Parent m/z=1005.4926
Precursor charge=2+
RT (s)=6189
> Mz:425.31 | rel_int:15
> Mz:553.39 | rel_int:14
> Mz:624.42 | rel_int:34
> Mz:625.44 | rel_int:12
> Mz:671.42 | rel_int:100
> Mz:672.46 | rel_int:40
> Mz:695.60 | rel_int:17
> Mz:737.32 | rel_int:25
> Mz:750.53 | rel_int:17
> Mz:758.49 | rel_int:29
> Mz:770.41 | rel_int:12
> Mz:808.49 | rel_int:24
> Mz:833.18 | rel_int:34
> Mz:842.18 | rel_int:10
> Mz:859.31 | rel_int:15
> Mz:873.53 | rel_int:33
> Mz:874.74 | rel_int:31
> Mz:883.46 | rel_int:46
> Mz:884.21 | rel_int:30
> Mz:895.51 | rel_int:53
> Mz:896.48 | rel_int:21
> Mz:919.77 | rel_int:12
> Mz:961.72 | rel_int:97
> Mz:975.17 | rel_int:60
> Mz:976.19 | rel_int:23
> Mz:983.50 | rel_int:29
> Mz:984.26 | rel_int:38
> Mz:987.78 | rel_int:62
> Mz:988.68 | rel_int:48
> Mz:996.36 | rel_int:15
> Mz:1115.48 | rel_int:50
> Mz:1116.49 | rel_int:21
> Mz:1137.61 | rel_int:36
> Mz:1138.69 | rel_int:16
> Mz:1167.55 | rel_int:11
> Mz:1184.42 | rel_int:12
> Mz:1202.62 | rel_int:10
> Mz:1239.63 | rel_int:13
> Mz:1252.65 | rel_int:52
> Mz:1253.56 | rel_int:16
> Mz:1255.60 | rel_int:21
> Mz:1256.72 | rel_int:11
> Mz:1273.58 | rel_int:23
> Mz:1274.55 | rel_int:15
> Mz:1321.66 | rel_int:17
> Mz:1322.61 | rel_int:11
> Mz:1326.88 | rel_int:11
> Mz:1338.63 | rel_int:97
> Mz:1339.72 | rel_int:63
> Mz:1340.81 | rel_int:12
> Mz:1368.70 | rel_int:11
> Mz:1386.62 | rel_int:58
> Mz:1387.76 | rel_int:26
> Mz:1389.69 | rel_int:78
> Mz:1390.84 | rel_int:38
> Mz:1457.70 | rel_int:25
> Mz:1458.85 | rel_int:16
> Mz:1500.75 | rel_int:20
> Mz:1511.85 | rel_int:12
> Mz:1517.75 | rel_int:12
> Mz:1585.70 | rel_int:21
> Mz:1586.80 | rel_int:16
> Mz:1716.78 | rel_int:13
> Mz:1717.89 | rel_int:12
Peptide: IMTFQHDEISAIAQMFK
Match confidence: high, 99%
Modifications: none; Molecular formula: C90H140N22O26S2; Calculated mass: 2008.9751 Da; Precursor mass error: -2.2 ppm; Bond coverage: 13 of 16; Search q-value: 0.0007; From protein: Mitochondrial distribution and morphology protein 38 (MDM38, Q08179); Position in protein: 233-249
Fragment matches: y3 +MFK (425.31) | y4 +Q (553.39) | y5 +A (624.42) | y6 +I (737.32) | y7 +A (808.49) | y8 +S (895.51) | y10 +EI (1137.61) | y11 +D (1252.65) | y12 +H (1389.69) | y12^2 (695.60) | y13 +Q (1517.75) | y14^2 +F (833.18) | y15^2 +T (883.46) | b6 (758.49) | b7 +D (873.53) | b9 +EI (1115.48) | b10 +S (1202.62) | b11 +A (1273.58) | b12 +I (1386.62) | b13 +A (1457.70) | b14 +Q (1585.70) | b15 +M (1716.78) | y13-17 (1500.75) | y13-18^2 (750.53) | b10-18 (1184.42) | b11-18 (1255.60) | b12-18 (1368.70) | precursor-18^2 (996.36) | y5+i (625.44) | y8+i (896.48) | b9+i (1116.49) | y10+i (1138.69) | y11+i (1253.56) | b11-18+i (1256.72) | b11+i (1274.55) | b12+i (1387.76) | y12+i (1390.84) | b13+i (1458.85) | b14+i (1586.80) | b15+i (1717.89)

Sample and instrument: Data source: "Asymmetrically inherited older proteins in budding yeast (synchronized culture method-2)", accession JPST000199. Species of origin: Saccharomyces cerevisiae. Recorded for this sample: run type: fraction series; material: daughter cells; time: one synchronized cell cycle from virgin G1 cells; fraction: 9. The digestion used trypsin. Instrument used: LTQ Orbitrap. Expect fragment mass errors of up to 0.5 m/z.